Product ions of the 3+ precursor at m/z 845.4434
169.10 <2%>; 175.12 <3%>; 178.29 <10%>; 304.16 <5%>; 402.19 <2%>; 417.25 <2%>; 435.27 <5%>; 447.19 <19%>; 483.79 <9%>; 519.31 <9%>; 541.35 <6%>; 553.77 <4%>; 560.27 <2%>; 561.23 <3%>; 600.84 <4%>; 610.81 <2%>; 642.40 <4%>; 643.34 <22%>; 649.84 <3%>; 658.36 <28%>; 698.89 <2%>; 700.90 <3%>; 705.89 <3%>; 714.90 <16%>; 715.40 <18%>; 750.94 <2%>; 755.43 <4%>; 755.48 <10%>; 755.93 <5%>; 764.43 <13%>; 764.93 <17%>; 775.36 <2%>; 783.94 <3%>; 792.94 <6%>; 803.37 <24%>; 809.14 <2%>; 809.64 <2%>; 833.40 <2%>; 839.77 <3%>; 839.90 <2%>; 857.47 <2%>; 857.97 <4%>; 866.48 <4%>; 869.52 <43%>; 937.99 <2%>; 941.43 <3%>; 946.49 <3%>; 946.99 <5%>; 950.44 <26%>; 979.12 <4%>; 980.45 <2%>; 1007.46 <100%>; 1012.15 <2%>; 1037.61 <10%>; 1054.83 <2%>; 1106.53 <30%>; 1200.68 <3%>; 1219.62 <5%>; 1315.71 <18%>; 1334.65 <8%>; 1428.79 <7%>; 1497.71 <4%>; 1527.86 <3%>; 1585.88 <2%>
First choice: RVATITLNPAYDLVGFC[+57.0215]PEIER
Match probability: 99%
Calculated monoisotopic mass: 2533.2999 Da | Error: +3.3 ppm | Cleavages seen: 16 of 21 | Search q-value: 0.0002 | Residues the ladder does not order: R1-I5, P18-E19
Fragment ions: y1 = 175.12, y2 = 304.16, y3 = 417.25, y5 = 643.34, y6 = 803.37, y6^2 = 402.19, y7 = 950.44, y8 = 1007.46, y9 = 1106.53, y9^2 = 553.77, y10 = 1219.62, y11 = 1334.65, y12 = 1497.71, y14^2 = 833.40, b5 = 541.35, b6 = 642.40, b7 = 755.48, b8 = 869.52, b8^2 = 435.27, b9^2 = 483.79, b10 = 1037.61, b10^2 = 519.31, b11 = 1200.68, b11^2 = 600.84, b12 = 1315.71, b12^2 = 658.36, b13 = 1428.79, b13^2 = 714.90, b14 = 1527.86, b14^2 = 764.43, b15^2 = 792.94, b16^2 = 866.48, b17^2 = 946.49, b12-NH3^2 = 649.84, b13-H2O^2 = 705.89, b14-H2O^2 = 755.43, b15-H2O^2 = 783.94, b16-H2O^2 = 857.47, b17-NH3^2 = 937.99, parent-NH3^3 = 839.77, internal PA = 169.10, internal PAYD = 447.19, internal PAYDL = 560.27, b13^2+i = 715.40, b14-H2O^2+i = 755.93, b14^2+i = 764.93, b16-H2O^2+i = 857.97, b17^2+i = 946.99

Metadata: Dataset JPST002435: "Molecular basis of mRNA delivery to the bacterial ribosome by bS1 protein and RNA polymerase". The biological material was derived from Escherichia coli. Recorded for this sample: fraction: peptide SEC fraction 7. The peptides result from digestion with trypsin. MS/MS on Orbitrap Fusion Lumos, fragmentation by HCD.